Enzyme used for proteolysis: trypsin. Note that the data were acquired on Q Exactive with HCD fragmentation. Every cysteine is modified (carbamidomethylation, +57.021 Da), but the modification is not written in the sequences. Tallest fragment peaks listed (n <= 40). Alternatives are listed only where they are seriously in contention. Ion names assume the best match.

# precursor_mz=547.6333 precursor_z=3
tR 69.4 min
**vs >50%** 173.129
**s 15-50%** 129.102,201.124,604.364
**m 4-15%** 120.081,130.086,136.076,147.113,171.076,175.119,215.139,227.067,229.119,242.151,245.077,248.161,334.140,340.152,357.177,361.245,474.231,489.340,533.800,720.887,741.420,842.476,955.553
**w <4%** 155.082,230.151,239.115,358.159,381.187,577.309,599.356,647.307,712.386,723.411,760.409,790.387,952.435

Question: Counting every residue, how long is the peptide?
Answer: Its length is 14 residues.

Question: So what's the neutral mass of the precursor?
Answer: 1639.878 Da. Working: subtract the proton mass 1.00728 from the m/z, then multiply by 3.

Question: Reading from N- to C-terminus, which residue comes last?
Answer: Lysine (K).

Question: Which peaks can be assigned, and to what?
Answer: y1-H2O = 129.102, y1-NH3 = 130.086, y1 = 147.113, a2 = 173.129, b2 = 201.124, int. LT = 215.139, int. ED-H2O = 227.067, int. DL = 229.119, y2-H2O = 230.151, int. TH = 239.115, int. LQ = 242.151, int. ED = 245.077, y2 = 248.161, int. LED-H2O = 340.152, int. DLQ = 357.177, int. LED = 358.159, y3 = 361.245, int. HN[Deamidated]K = 381.187, y4 = 489.340, y9-NH3^2 = 533.800, y5 = 604.364, y12-NH3^2 = 712.386, y12^2 = 720.887, y6-H2O = 723.411, y6 = 741.420, y7 = 842.476, y8 = 955.553

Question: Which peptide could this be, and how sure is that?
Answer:
1) SLEDLQLTHN[Deamidated]KITK [firm]